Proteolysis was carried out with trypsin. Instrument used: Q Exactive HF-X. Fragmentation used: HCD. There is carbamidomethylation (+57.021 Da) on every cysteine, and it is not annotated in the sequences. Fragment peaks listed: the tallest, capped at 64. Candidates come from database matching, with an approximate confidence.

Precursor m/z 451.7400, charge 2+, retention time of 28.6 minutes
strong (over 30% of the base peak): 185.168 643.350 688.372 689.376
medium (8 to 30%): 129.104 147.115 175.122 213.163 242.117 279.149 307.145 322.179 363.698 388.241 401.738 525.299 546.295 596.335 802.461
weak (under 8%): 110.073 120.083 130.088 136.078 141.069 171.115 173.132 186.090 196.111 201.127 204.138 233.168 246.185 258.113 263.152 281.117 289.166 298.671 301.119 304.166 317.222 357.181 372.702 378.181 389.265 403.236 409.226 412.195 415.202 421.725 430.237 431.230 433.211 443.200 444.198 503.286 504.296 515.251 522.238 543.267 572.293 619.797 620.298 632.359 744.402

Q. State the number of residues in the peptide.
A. The peptide has 8 residues.

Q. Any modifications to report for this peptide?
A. No, none.

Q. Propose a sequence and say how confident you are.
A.
  GTTPLEER, probability 0.99

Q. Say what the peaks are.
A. y5 at 643.350, y5^2 at 322.179, y1 at 175.122, y6-H2O^2 at 363.698, y4 at 546.295, b3-H2O at 242.117, y3 at 433.211, y2 at 304.166, b2-H2O at 141.069, y6^2 at 372.702, b4 at 357.181, y6 at 744.402, y3-H2O at 415.202

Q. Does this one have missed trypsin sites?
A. None.